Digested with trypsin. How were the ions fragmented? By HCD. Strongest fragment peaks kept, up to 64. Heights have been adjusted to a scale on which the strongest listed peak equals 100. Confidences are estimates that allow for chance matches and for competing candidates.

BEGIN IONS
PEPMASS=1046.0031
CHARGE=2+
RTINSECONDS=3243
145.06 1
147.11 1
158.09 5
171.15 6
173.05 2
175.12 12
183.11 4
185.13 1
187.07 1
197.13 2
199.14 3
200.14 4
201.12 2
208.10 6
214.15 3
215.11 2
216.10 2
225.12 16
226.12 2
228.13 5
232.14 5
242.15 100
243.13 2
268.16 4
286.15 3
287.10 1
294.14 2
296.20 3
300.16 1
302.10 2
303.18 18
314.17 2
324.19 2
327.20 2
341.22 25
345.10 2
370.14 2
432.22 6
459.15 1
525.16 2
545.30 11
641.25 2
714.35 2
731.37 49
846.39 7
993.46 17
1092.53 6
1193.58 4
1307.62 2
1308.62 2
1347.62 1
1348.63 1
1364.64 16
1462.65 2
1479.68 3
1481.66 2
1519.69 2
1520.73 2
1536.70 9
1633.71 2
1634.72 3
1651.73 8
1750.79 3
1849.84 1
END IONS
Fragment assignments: 147.11: y1; 185.13: b2; 200.14: y2-H2O; 201.12: y2-NH3; 214.15: a3; 242.15: b3; 341.22: b4; 1348.63: y12; 1633.71: y15-H2O; 1634.72: y15-NH3; 1651.73: y15; 1750.79: y16; 1849.84: y17
Putative peptide: AIGVVMDGGEEGEGMRQ(+0.98)RAK [tentative, 60%]